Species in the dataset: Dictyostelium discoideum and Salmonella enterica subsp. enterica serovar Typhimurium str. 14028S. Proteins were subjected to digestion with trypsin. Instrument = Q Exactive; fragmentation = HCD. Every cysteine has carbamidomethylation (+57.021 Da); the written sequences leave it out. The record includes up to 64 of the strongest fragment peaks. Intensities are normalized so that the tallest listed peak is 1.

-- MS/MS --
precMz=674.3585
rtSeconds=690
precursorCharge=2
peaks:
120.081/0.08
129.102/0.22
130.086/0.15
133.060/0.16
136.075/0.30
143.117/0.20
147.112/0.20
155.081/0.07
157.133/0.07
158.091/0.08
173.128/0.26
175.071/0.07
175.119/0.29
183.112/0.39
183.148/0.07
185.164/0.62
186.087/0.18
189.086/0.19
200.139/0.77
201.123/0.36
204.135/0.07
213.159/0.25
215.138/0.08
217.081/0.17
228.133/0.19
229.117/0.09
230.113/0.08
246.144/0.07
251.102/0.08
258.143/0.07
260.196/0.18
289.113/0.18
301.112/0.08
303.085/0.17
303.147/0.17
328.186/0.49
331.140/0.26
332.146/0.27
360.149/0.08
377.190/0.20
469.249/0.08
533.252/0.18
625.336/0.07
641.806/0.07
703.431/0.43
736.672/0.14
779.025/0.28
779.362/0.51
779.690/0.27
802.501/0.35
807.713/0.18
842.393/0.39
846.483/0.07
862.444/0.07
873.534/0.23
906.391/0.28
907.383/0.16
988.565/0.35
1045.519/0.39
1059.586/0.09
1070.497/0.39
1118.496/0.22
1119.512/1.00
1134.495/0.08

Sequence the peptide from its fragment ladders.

With m/z 674.3585 and charge 2+, the precursor has a neutral mass of 1346.702 Da.

y series | from C-terminus | start H2O + H+ (19.018):
y1 147.112: +128.094 = K
y2 260.196: +113.084 = L/I
y ion 703.431: +443.235 = residues not identified by this step
y ion 802.501: +99.070 = V
y ion 873.534: +71.033 = A
y ion 988.565: +115.031 = D
Beyond the last y ion, up to the whole peptide (MH+): 359.14 = residues not identified by this step

Start at 1.007 (a proton) and follow the b series from the N-terminus:
b2 175.071: +174.064 = possibly S + S
b3 289.113: +114.042 = N
b4 360.149: +71.036 = A

These singly charged ions give only part of the sequence: {174.064}NADAV{443.235}LK. L stands for leucine or isoleucine, which have the same mass.

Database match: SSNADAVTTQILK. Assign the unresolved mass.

The gap of 174.064 is SS, calculated 174.064.
The gap of 443.235 is TTQI, calculated 443.238.
Calculated mass 1346.704 Da; observed 1346.702 Da.

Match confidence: very strong, 99%
Fragment assignments: 147.112 (y1+), 260.196 (y2+), 703.431 (y6+), 802.501 (y7+), 873.534 (y8+), 988.565 (y9+), 175.071 (b2+), 289.113 (b3+), 360.149 (b4+), 129.102 (y1-H2O+), 130.086 (y1-NH3+), 1070.497 (b11-H2O+)